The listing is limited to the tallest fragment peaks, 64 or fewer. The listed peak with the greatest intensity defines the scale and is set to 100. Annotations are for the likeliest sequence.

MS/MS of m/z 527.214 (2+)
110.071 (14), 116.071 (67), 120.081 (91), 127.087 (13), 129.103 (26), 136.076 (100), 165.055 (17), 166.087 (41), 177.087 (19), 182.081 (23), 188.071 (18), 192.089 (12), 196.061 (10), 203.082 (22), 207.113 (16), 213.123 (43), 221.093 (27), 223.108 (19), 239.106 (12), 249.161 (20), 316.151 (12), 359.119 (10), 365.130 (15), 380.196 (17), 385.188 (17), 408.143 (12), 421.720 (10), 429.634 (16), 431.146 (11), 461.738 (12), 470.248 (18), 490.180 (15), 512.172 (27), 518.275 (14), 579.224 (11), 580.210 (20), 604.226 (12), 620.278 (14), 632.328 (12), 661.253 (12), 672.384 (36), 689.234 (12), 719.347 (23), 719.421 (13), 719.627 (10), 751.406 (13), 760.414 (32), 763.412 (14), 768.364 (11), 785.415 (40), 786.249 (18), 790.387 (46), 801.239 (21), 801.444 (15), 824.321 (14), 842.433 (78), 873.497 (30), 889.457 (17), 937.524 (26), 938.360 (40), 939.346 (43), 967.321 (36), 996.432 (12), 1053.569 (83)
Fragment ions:
y1 +P	116.071
b5	604.226
b6 +G	661.253
b7 +Y	824.321
b8 +N	938.360
y5-NH3	580.210
imm(Y)	136.076
Call: MPMPM[+15.9949]GYNP, probability 0.65; alternatively MPM[+15.9949]PMGYNP, probability 0.15; alternatively M[+15.9949]PMPMGYNP, probability 0.15
Organism: Homo sapiens

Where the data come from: Taxon: Homo sapiens. Recorded for this sample: material: primary tumor tissue (colon); clinical group: colorectal adenocarcinoma; extract: HLA class I peptides (W6/32 immunoprecipitation). No protease digestion was performed before the peptides were measured. What were the spectra measured on? Orbitrap Ascend.